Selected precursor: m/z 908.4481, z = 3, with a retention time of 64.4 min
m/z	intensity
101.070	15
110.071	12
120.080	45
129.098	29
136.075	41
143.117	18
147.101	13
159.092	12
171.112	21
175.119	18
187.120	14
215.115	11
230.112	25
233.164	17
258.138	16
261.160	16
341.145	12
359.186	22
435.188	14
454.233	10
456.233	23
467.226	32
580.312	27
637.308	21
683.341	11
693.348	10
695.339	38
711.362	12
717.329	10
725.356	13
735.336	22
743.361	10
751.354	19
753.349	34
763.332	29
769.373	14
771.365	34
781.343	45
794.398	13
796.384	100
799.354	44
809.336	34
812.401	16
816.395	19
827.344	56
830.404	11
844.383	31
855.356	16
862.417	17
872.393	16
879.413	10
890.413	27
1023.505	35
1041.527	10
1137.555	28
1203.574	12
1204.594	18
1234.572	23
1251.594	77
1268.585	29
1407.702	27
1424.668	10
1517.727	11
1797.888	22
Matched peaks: 175.119 is y1 +R | 467.226 is y3 +YE | 580.312 is y4 +I | 695.339 is y5 +D | 796.384 is y6 +T | 1023.505 is y8 +NL | 1137.555 is y9 +N | 1251.594 is y10 +N | 1407.702 is y12 +GV | 171.112 is b2 +GL | 711.362 is b7 | 812.401 is b8 +T | 1234.572 is y10-NH3 | 1517.727 is y13-H2O | 1268.585 is y22-NH3^2 | 693.348 is b7-H2O | 794.398 is b8-H2O | 143.117 is a2 | 230.112 is internal TQ | 341.145 is internal PDQ | 454.233 is internal PDQL | 101.070 is immonium Q | 120.080 is immonium F | 136.075 is immonium Y
Proposed peptide: GLSPDQLTQFTQGVNNNLTDIYER [99%]
Mass error: +1.0 ppm
Residues the ladder does not order: G1-L2, S3-L7, Q9-Q12, G13-V14, N17-L18, Y22-E23

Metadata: For digestion, trypsin was used.